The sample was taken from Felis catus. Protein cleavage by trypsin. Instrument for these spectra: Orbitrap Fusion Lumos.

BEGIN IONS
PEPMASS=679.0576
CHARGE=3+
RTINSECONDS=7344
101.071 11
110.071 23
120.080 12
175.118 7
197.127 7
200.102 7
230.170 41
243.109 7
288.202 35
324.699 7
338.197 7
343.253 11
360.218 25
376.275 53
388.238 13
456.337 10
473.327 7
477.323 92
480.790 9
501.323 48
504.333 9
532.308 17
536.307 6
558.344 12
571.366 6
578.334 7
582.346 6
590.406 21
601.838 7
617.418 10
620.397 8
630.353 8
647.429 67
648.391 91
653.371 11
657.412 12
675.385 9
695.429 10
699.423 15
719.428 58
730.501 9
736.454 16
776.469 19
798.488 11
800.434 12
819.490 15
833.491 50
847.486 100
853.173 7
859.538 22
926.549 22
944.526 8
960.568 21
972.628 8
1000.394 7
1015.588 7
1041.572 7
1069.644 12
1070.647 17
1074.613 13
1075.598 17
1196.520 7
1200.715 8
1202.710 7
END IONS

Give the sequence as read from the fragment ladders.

Converting the precursor at m/z 679.0576 (3+) to neutral mass gives 2034.151 Da.

y ladder, starting at 19.018 for water plus a proton, read from the C-terminus:
y1 376.275: +357.257 = K(+229.16)
y2 477.323: +101.048 = T
y3 590.406: +113.083 = L/I
y4 647.429: +57.023 = G
y5 776.469: +129.040 = E
y6 833.491: +57.022 = G
y8 1075.598: +242.107 = possibly E + L/I, or N + Q
What is left from the last y ion to MH+: 959.56 = residues left unassigned

Reading the b ions from the N-terminus, with a proton (1.007) as the start:
b2 388.238: +387.231 = possibly A + S, or G + T, after taking off the terminal +229.16
b3 501.323: +113.085 = L/I
b4 648.391: +147.068 = F
b5 719.428: +71.037 = A
b6 847.486: +128.058 = Q
b7 960.568: +113.082 = L/I
b8 1074.613: +114.045 = N

Across the two ladders, b 1074.613 to the complement of y 833.491: 128.06 = Q

The steps fix <gap 387.231>LFAQLNQGEGLTK[TMT6plex], where a mass stands for residues that they leave open. Any L could be I.

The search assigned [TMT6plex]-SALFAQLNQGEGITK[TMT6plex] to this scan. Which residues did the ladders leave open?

[TMT6plex]-SA accounts for the 387.231 gap (calc. 387.232).
The whole peptide comes to 2034.152 Da, against 2034.151 measured.

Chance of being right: 99%
Explained peaks:
101.071,Imm-Q
120.080,Imm-F
200.102,int(AQ)
230.170,cleaved tag
243.109,int(NQ)
376.275,y1
388.238,b2
473.327,a3
477.323,y2
501.323,b3
590.406,y3
620.397,a4
647.429,y4
648.391,b4
719.428,b5
776.469,y5
819.490,a6
833.491,y6
847.486,b6
944.526,y7-NH3
960.568,b7
1074.613,b8
1075.598,y8